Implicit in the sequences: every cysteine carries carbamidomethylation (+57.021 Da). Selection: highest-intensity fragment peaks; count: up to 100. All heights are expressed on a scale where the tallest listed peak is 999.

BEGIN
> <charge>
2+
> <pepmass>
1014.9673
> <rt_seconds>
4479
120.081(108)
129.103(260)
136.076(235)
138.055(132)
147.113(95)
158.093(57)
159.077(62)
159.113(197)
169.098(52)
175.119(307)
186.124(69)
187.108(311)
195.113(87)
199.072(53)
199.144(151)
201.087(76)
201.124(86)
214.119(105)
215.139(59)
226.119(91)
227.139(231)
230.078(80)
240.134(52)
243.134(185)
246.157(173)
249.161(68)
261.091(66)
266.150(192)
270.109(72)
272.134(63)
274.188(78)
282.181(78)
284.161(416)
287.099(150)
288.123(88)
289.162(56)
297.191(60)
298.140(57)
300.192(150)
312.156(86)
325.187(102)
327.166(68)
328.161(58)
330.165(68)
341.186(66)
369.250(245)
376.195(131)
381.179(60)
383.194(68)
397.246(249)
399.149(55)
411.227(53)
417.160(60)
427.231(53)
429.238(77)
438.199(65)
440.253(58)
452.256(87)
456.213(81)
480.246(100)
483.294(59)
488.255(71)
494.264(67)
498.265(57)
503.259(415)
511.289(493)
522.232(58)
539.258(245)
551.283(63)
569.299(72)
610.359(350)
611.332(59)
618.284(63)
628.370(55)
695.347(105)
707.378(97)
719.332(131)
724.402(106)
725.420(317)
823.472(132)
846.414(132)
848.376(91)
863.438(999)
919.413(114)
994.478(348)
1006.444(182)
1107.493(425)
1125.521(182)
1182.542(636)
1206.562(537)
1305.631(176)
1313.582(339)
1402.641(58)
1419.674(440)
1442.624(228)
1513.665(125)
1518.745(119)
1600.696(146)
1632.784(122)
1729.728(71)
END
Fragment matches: y8 863.44; y11 1182.54; y9 994.48; y12 1313.58; b2 187.11; y1 175.12; y4 539.26; imm(Y) 136.08; y13 1442.62; a2 159.11; internal IE 243.13; y10 1125.52; precursor-NH3(2+) 1006.44; b3 300.19; y15 1600.70; y8-NH3 846.41; y3 376.20; y14 1513.67; y6 695.35; internal PAGV 325.19; internal PAG 226.12; internal IES-H2O 312.16; b3-H2O 282.18; b4 429.24; internal AE 201.09; b6-H2O 569.30; y16 1729.73; internal PAGVY 488.26; internal IES 330.17; internal EM 261.09; y2-NH3 272.13; internal SA 159.08; internal ESAE 417.16; internal IE-CO 215.14; y4-NH3 522.23; y1-NH3 158.09; y2 289.16; b4-H2O 411.23; b2-H2O 169.10
Sequence: SVIESAEMGMMPAGVYSNR
Confidence: 0.99
Modified residues: none
Calculated monoisotopic mass: 2027.9115 Da
Precursor error: +4.2 ppm
Bond coverage: 15 of 18
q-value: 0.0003
Protein: Selenide, water dikinase (selD, Q73JP8)
Location: 262-280
Order taken from the database: S1-V2, P12-A13, G14-V15

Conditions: Species sampled: Treponema denticola ATCC 35405. Recorded for this sample: strain: ATCC 35405. Proteolytic enzyme: trypsin. Instrument = Q Exactive; fragmentation = HCD.